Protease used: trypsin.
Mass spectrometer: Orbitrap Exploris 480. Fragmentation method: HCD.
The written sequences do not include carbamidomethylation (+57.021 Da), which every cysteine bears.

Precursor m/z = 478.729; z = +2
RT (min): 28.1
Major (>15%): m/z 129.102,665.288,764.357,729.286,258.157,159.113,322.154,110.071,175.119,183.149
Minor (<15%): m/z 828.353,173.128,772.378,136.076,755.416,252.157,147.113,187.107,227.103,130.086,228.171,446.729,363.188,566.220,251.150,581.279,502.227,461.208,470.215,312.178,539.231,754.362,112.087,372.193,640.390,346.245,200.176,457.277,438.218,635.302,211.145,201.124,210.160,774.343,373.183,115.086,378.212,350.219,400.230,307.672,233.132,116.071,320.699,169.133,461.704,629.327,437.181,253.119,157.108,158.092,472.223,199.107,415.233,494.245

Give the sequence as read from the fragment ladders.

The precursor appears at m/z 478.729 with charge 2+; its neutral mass is 955.443 Da.

Start at 19.018 (water plus a proton) and follow the y series from the C-terminus:
y1 175.119: +156.101 = R
y2 322.154: +147.035 = M(+15.99)
y3 437.181: +115.027 = D
y4 566.220: +129.039 = E
y5 729.286: +163.066 = Y
y6 828.353: +99.067 = V
The gap from the last y ion to the whole peptide (MH+) is 128.10, which corresponds to K

b ions in order from the N-terminus, measured from a proton (1.007):
b2 228.171: +227.164 = a gap consistent with K + V
b? 635.302: +407.131 = a stretch of undetermined residues
What remains between the final b ion and the whole peptide (MH+, less water)? 303.14 = a gap consistent with M(+15.99) + R

Matched to KVYEDM(ox)R, 955.443 Da calc.

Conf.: confident
Annotated peaks:
y(1) 175.119
y(2) 322.154
y(3) 437.181
y(4) 566.220
y(5) 729.286
y(6) 828.353
b(2) 228.171
b(5) 635.302
y(1)-H2O 157.108
y(1)-NH3 158.092
y(2)-CH4SO 258.157
y(3)-CH4SO 373.183
y(4)-CH4SO 502.227
y(5)-CH4SO 665.288
y(6)-CH4SO 764.357
b(2)-H2O 210.160
b(2)-NH3 211.145
a(2) 200.176
p-CH4SO++ 446.729
p-NH3++ 470.215
Imm-R-NH3 112.087
Imm-Y 136.076